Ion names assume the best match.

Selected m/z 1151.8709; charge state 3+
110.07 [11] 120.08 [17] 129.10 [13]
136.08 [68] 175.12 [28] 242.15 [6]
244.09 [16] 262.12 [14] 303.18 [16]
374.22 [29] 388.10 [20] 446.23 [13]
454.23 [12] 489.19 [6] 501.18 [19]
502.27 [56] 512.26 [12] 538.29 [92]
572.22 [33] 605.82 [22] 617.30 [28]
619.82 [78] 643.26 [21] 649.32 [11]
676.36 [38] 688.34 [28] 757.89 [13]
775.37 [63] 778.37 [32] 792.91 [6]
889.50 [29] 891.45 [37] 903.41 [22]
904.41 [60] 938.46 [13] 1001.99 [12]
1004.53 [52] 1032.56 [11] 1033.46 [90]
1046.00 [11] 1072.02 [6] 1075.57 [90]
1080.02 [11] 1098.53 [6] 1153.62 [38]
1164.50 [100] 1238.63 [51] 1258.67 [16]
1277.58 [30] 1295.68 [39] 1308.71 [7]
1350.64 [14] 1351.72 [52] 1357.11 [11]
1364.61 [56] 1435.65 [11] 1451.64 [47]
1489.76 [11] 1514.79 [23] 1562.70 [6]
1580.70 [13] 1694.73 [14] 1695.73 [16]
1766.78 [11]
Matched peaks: 175.12 is y1 | 303.18 is y2 | 374.22 is y3 | 502.27 is y4 | 617.30 is y5 | 688.34 is y6 | 775.37 is y7 | 904.41 is y8 | 1033.46 is y9 | 1164.50 is y10 | 1277.58 is y11 | 1364.61 is y12 | 1451.64 is y13 | 1694.73 is y15 | 262.12 is b2 | 512.26 is b4 | 649.32 is b5 | 778.37 is b6 | 891.45 is b7 | 446.23 is b7++ | 1004.53 is b8 | 1075.57 is b9 | 538.29 is b9++ | 1238.63 is b10 | 619.82 is b10++ | 1351.72 is b11 | 676.36 is b11++ | 1514.79 is b12 | 757.89 is b12++ | 1001.99 is b17++ | 1080.02 is b19-H2O++ | 244.09 is DQ internal | 110.07 is imm(H) | 120.08 is imm(F) | 136.08 is imm(Y) | 1695.73 is y15 iso1
Interpretation: (carb)-AFIHHELLAYLYSSADQSSLMEESADQAQR
Match confidence: 99%
Next best: nothing close
PTMs: carbamylation on the N-terminus
Molecular formula: C149H225N41O52S
Bond coverage: 24 of 29
From protein: Dynamin-2 (DNM2, P50570)
Position in protein: 689-718
Order not fixed by the main ion series: A1-F2, I3-H4, S13-A15, D16-Q17

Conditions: Sample origin: Homo sapiens. The sample: material: bladder tissue; method: LC-MS/MS, Q Exactive HF. Proteolysis was carried out with trypsin. For these spectra the fragmentation method was HCD.